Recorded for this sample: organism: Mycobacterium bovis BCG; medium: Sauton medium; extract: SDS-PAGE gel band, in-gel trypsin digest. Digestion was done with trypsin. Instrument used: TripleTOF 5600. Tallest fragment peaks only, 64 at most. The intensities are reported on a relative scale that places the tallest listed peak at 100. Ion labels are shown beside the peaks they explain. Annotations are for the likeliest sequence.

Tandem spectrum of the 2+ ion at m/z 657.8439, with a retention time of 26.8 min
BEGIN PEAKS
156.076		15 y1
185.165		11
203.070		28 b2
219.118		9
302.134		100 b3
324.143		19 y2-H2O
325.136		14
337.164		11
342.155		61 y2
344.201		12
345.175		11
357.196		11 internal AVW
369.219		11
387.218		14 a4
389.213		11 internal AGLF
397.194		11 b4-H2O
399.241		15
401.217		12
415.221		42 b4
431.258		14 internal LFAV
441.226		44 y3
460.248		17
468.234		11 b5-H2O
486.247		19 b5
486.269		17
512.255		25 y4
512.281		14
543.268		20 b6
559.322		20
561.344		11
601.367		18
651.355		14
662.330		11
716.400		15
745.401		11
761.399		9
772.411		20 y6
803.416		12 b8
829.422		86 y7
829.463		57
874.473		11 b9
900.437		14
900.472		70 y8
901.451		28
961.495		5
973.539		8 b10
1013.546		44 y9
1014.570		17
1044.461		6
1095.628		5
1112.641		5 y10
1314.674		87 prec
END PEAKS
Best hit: SDVLAGLFAVWH
Confidence: 99%
Modifications: none | Calculated mass: 1313.6768 Da | Mass error: -2.7 ppm | Specificity: one end was not made by the enzyme